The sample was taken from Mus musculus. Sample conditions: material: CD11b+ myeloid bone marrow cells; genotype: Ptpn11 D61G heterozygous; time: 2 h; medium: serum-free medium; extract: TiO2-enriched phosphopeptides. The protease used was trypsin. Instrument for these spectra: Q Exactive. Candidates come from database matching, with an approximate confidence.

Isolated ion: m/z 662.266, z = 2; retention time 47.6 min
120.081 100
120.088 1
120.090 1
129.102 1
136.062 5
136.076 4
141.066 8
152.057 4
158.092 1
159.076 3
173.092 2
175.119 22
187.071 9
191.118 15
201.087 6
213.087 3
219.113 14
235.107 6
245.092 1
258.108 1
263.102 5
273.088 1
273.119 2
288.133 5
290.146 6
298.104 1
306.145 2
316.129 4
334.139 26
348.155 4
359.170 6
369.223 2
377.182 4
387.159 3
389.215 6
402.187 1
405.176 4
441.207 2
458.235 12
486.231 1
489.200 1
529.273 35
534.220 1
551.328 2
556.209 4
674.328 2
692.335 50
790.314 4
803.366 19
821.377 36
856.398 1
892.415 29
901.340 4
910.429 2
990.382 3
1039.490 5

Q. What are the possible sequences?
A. ADFAEYAS[Phospho]VDR, probability 99%

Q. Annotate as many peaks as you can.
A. imm. F 120.08; imm. Y 136.08; y1-NH3 158.09; a2 159.08; internal AE-CO 173.09; y1 175.12; b2 187.07; internal FA-CO 191.12; internal AE 201.09; internal FA 219.11; internal YA 235.11; internal DF 263.10; y2-NH3 273.12; y2 290.15; a3 306.15; b3-H2O 316.13; b3 334.14; internal FAE 348.16; a4 377.18; y3 389.22; b4 405.18; y4-H3PO4 458.24; y5-H3PO4 529.27; b5 534.22; y4 556.21; y6-H3PO4 692.34; y6 790.31; y7-H3PO4 821.38; y8-H3PO4 892.42; y7-H2O 901.34; y8 990.38; y9-H3PO4 1039.49

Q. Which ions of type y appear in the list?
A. y1, y2, y3, y4, y6 and y8.

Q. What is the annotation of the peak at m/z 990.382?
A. What appears at m/z 990.382 is y8, namely the last 8 residues (AEYASVDR), charge 1+.

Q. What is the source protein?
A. Phosphoprotein associated with glycosphingolipid-enriched microdomains 1 (Pag1, Q3U1F9), residues 219 to 229.